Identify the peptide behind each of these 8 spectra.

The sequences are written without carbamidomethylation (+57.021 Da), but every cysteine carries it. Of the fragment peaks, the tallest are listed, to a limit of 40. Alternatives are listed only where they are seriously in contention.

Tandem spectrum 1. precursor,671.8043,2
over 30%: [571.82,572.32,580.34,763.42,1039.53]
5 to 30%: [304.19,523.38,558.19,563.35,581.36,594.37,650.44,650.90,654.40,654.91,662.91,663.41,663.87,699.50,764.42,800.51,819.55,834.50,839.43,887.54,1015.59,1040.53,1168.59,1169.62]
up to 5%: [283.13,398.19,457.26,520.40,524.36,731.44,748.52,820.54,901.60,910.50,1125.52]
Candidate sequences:
1. AEYRQDFEER (prob. 0.99)
Monoisotopic mass: 1341.5949 Da
Precursor error: -0.7 ppm
Protein: Antibiotic biosynthesis monooxygenase (BAE27_05600, A0A1E7YNW5)
Protein positions: 13-22
Taxon: Acidithiobacillus caldus
Observed mass: 1341.594 Da
Peak assignments:
304.19,y2
520.40,b4
563.35,y4-NH3
571.82,y8 2+
580.34,y4
581.36,y4 M+1
662.91,precursor-H2O 2+
763.42,b6
764.42,b6 M+1
910.50,b7
1039.53,b8
1040.53,b8 M+1
1125.52,y8-NH3
1168.59,b9

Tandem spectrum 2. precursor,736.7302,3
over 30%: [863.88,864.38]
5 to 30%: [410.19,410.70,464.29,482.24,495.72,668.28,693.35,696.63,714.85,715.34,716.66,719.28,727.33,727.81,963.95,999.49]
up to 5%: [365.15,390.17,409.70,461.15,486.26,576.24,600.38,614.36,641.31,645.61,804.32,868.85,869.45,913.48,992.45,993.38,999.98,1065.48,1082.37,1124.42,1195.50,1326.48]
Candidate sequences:
1. PIATVPTTPFPDQRPGTSGLR (prob. 0.90)
Monoisotopic mass: 2207.1699 Da
Precursor error: -0.5 ppm
Observed mass: 2207.169 Da
Peak assignments:
365.15,b4-H2O
464.29,b5-H2O
482.24,b5
486.26,y9 2+
714.85,y13 2+
863.88,y16 2+
913.48,y17 2+
963.95,y18 2+
999.49,y19 2+

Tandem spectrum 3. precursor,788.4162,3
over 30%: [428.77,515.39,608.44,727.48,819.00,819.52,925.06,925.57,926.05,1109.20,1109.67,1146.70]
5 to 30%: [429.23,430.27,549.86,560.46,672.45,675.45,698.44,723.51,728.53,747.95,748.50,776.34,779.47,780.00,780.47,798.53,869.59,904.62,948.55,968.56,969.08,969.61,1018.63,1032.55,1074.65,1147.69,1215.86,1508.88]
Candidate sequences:
1. RIRDEADNGAPTVVAAPDSPLAK (prob. 0.90)
Monoisotopic mass: 2362.2241 Da
Precursor error: +1.1 ppm
Observed mass: 2362.227 Da
Peak assignments:
428.77,b7 2+
515.39,y5
549.86,b10 2+
698.44,b13 2+
723.51,b6-H2O
727.48,y7
728.53,y7 M+1
747.95,b14 2+
798.53,y8
819.00,b16 2+
869.59,y9
925.06,b18 2+
968.56,y10 or b19 2+
1109.20,b22 2+

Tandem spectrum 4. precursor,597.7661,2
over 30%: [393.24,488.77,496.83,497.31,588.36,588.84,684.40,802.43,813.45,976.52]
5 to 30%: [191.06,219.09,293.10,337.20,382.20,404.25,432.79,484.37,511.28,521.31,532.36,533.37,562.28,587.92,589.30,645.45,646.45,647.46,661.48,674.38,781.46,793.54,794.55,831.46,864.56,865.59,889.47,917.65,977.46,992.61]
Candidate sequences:
1. AFYEYQSMR (prob. 0.99)
Monoisotopic mass: 1193.5175 Da
Precursor error: +0.1 ppm
Protein: Glutamate synthase large subunit (BAE27_14585, A0A1E7YJ78)
Protein positions: 320-328
Taxon: Acidithiobacillus caldus
Observed mass: 1193.518 Da
Peak assignments:
191.06,a2
219.09,b2
382.20,b3
393.24,y3
488.77,y7 2+
511.28,b4
521.31,y4
562.28,y8 2+
588.84,precursor-H2O 2+
674.38,b5
684.40,y5
802.43,b6
813.45,y6
889.47,b7
976.52,y7
977.46,y7 M+1

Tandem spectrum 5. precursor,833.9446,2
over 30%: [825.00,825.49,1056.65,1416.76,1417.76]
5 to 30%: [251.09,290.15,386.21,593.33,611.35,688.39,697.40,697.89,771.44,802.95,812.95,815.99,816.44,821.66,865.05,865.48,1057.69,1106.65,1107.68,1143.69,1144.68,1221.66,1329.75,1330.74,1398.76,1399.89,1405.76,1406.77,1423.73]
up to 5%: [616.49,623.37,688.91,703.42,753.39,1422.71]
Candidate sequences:
1. HLSWSPETLAVTTPK (prob. 0.99)
Monoisotopic mass: 1665.8726 Da
Precursor error: +1.2 ppm
Observed mass: 1665.875 Da
Peak assignments:
251.09,b2
593.33,b5-H2O
611.35,b5
616.49,y6
703.42,b13-H2O 2+
825.00,precursor-H2O 2+
1056.65,y10
1057.69,y10 M+1
1143.69,y11
1144.68,y11 M+1
1221.66,b11
1329.75,y12
1330.74,y12 M+1
1398.76,y13-H2O
1399.89,y13-H2O M+1
1405.76,b13-H2O
1416.76,y13
1417.76,y13 M+1
1423.73,b13

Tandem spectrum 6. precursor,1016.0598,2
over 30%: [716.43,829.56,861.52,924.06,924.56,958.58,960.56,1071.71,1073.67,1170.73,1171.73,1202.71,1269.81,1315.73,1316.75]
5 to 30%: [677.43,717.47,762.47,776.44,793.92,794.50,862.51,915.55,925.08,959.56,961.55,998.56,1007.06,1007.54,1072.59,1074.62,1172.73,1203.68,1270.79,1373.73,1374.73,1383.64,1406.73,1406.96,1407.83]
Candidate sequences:
1. ALPDDIHVVIEIPQGSSIK (prob. 0.90)
Monoisotopic mass: 2030.1048 Da
Precursor error: +0.1 ppm
Protein: Inorganic pyrophosphatase (ppa, A0A1E7YYR4)
Protein positions: 11-29
Taxon: Acidithiobacillus caldus
Observed mass: 2030.105 Da
Peak assignments:
716.43,y7
717.47,y7 M+1
762.47,b7
829.56,y8
861.52,b8
862.51,b8 M+1
924.06,y17 2+
958.58,y9
959.56,y9 M+1
960.56,b9
961.55,b9 M+1
1007.06,precursor-H2O 2+
1071.71,y10
1072.59,y10 M+1
1073.67,b10
1074.62,b10 M+1
1170.73,y11
1171.73,y11 M+1
1202.71,b11
1203.68,b11 M+1
1269.81,y12
1270.79,y12 M+1
1315.73,b12
1316.75,b12 M+1
1406.96,y13

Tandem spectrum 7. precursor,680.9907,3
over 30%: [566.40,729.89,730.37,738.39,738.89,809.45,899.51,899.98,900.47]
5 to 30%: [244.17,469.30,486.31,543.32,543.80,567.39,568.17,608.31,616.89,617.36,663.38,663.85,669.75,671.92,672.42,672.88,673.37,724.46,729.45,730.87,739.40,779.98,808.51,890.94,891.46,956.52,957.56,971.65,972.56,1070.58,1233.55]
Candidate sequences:
1. DRATYAMFNYQNPPQPK (prob. 0.90)
Monoisotopic mass: 2039.9523 Da
Precursor error: -1.0 ppm
Protein: Pyridine nucleotide-disulfide oxidoreductase (BAE27_14020, A0A1E7YZ70)
Protein positions: 338-354
Taxon: Acidithiobacillus caldus
Observed mass: 2039.950 Da
Peak assignments:
244.17,y2 or a2
469.30,y4
486.31,y8 2+
543.32,y9 2+
566.40,y5
567.39,y5 M+1
608.31,b10-H2O 2+ or y10-NH3 2+
616.89,y10 2+
663.38,y6-NH3
672.42,b11-H2O 2+
729.45,b12-H2O 2+
738.39,b12 2+
808.51,y7
809.45,b7
899.51,b15 2+
956.52,b8
957.56,b8 M+1
971.65,y8
972.56,y8 M+1
1070.58,b9
1233.55,b10

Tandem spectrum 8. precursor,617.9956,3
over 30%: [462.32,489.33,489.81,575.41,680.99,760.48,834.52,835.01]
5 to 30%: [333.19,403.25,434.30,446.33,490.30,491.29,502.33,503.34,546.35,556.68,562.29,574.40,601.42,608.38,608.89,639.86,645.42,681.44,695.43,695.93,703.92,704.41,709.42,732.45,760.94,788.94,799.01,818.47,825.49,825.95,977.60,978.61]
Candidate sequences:
1. ALAETGHPTGVMLQIGTR (prob. 0.90)
Monoisotopic mass: 1850.9673 Da
Precursor error: -1.2 ppm
Observed mass: 1850.965 Da
Peak assignments:
333.19,y3
446.33,y4
574.40,y5
639.86,b13 2+
703.92,b14 2+
760.48,b15 2+
788.94,b16 2+
799.01,y15 2+
818.47,y7
834.52,y16 2+

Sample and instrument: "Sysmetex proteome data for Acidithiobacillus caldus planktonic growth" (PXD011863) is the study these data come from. organism=Acidithiobacillus caldus. Enzymatic digestion was performed using trypsin. Spectra were acquired on LTQ Orbitrap Elite. Fragment tolerance: 0.5 m/z.